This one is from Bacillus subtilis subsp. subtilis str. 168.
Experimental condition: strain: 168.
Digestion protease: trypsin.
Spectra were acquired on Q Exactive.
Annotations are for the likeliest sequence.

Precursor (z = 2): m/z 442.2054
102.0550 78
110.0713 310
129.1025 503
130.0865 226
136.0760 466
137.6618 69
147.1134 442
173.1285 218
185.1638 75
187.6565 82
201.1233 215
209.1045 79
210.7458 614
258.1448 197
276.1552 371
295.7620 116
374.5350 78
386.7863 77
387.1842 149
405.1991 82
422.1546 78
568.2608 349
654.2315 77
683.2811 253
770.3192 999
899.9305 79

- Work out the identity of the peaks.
  102.0550 imm E, 129.1025 y_1-H2O, 130.0865 y_1-NH3, 136.0760 imm Y, 147.1134 y_1, 173.1285 a_2, 201.1233 b_2, 258.1448 y_2-H2O, 276.1552 y_2, 387.1842 y_3-H2O, 405.1991 y_3, 422.1546 internal YEE, 568.2608 y_4, 683.2811 y_5, 770.3192 y_6

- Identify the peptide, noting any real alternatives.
  ISDYEEK
Confidence in the match: confident

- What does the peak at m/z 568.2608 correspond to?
  m/z 568.2608 is y_4: the last 4 residues (YEEK), charge 1+.

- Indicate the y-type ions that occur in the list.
  y1, y2, y3, y4, y5 and y6.

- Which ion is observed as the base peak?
  The ion y_6 gives the peak at m/z 770.3192; it corresponds to the last 6 residues (SDYEEK), charge 1+.

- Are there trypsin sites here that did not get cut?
  None present.